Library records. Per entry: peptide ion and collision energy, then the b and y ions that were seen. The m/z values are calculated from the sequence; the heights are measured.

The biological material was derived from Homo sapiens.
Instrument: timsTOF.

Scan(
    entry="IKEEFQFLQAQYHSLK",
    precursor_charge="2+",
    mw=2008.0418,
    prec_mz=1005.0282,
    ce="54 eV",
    ms2=[(347.23, 100.00, "y3"), (484.29, 60.89, "y4"), (500.27, 55.47, "b4"), (647.34, 52.73, "b5"), (647.35, 51.81, "y5"), (775.40, 30.91, "b6"), (775.41, 42.72, "y6"), (846.45, 50.00, "y7"), (974.51, 30.91, "y8"), (1035.55, 47.27, "b8")]
)

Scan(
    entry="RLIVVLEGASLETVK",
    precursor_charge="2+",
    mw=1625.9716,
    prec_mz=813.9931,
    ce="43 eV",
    ms2=[(347.23, 51.61, "y3"), (482.34, 45.24, "b4"), (581.41, 19.04, "b5"), (589.36, 39.67, "y5"), (694.50, 100.00, "b6"), (747.42, 53.17, "y7"), (804.45, 26.98, "y8"), (823.54, 45.24, "b7"), (880.56, 35.72, "b8"), (951.60, 38.89, "b9"), (1038.63, 42.85, "b10"), (1280.76, 26.98, "b12"), (1480.87, 35.72, "b14")]
)

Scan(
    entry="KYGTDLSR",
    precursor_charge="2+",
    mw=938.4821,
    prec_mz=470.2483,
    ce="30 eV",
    ms2=[(262.15, 7.97, "y2"), (292.17, 9.65, "b2"), (349.19, 4.46, "b3"), (375.24, 24.93, "y3"), (490.26, 18.05, "y4"), (565.26, 4.17, "b5"), (591.31, 9.28, "y5"), (648.33, 100.00, "y6"), (678.35, 0.80, "b6"), (765.38, 3.44, "b7"), (811.39, 66.94, "y7")]
)

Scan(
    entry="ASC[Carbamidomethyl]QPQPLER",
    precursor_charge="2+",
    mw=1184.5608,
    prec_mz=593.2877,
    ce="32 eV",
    ms2=[(447.17, 28.03, "b4"), (514.30, 38.65, "y4"), (544.22, 11.60, "b5"), (642.36, 44.43, "y5"), (672.28, 28.98, "b6"), (739.41, 100.00, "y6"), (867.47, 20.29, "y7")]
)

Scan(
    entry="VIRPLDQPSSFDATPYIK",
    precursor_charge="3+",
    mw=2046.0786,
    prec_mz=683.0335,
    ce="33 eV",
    ms2=[(260.20, 6.78, "y2"), (290.20, 8.14, "b5²⁺"), (347.72, 10.17, "b6²⁺"), (369.26, 23.44, "b3"), (411.75, 13.49, "b7²⁺"), (423.26, 7.91, "y3"), (460.27, 14.01, "b8²⁺"), (466.31, 4.52, "b4"), (477.75, 8.06, "y8²⁺"), (503.79, 14.77, "b9²⁺"), (520.31, 48.39, "y4"), (521.27, 21.33, "y9²⁺"), (547.30, 3.99, "b10²⁺"), (564.78, 5.20, "y10²⁺"), (579.40, 18.38, "b5"), (613.31, 26.00, "y11²⁺"), (620.84, 5.50, "b11²⁺"), (621.36, 17.71, "y5"), (677.34, 4.22, "y12²⁺"), (678.35, 6.86, "b12²⁺"), (692.40, 25.32, "y6"), (694.42, 66.31, "b6"), (713.87, 5.12, "b13²⁺"), (734.85, 5.35, "y13²⁺"), (807.42, 42.36, "y7"), (812.92, 8.29, "b15²⁺"), (822.48, 100.00, "b7"), (839.92, 5.12, "y15²⁺"), (917.97, 9.19, "y16²⁺"), (954.49, 13.49, "y8"), (974.51, 1.88, "y17²⁺"), (1006.57, 7.91, "b9"), (1041.53, 17.41, "y9"), (1093.60, 10.47, "b10"), (1128.56, 1.88, "y10"), (1225.61, 13.18, "y11"), (1240.67, 3.54, "b11"), (1527.78, 3.32, "b14")]
)

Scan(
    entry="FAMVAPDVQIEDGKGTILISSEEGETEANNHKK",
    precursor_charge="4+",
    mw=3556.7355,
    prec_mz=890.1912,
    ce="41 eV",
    ms2=[(350.15, 40.92, "b3"), (471.24, 84.86, "y8²⁺"), (520.26, 51.51, "b5"), (535.76, 59.86, "y9²⁺"), (711.39, 53.81, "y6"), (886.95, 38.65, "b17²⁺"), (941.48, 43.95, "y8"), (1070.52, 100.00, "y9"), (1127.54, 59.86, "y10"), (1519.75, 59.86, "y28²⁺"), (1672.78, 18.95, "y15")]
)

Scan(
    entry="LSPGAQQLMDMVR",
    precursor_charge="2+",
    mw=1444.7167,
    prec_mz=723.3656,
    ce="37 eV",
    ms2=[(405.23, 100.00, "y3"), (426.23, 47.51, "b5"), (520.25, 32.50, "y4"), (554.29, 9.17, "b6"), (651.30, 49.17, "y5"), (682.35, 97.51, "b7"), (764.38, 67.48, "y6"), (892.44, 88.33, "y7"), (926.48, 53.32, "b9"), (1020.50, 53.32, "y8"), (1148.56, 50.83, "y10"), (1245.61, 26.66, "y11")]
)